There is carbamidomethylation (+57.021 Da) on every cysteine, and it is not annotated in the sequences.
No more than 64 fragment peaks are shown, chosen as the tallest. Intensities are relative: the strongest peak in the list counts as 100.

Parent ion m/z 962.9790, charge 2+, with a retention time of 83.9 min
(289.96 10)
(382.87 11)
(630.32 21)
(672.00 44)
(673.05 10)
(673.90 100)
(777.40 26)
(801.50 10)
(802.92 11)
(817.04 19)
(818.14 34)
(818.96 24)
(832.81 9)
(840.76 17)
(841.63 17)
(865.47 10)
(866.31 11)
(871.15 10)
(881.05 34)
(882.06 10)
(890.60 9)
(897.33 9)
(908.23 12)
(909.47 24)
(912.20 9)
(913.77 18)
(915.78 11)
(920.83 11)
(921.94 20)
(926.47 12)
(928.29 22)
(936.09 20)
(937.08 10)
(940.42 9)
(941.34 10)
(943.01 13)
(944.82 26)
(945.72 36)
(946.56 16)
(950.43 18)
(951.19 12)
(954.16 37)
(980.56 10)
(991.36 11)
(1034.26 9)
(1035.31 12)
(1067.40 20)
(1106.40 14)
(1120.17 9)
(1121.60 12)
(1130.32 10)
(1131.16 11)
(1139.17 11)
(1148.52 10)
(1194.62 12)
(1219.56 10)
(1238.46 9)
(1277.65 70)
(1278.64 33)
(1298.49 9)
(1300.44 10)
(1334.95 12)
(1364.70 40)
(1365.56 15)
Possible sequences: {"LMTSGASPLSADVMEFLR": 0.90}
Molecular formula: C83H137N21O27S2
Precursor error: +0.0 ppm
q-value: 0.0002
Annotation: y12-18^2 673.90, y11 1277.65, y12 1364.70, parent-18^2 954.16, y11 13C 1278.64, y6-17 777.40, y7 909.47, b7-18 630.32, y9 1067.40, y12 13C 1365.56, y8 980.56

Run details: The peptides come from proteins digested with trypsin. Dissociation method: CID. Fragments were measured at unit resolution, so match them within 0.5 m/z.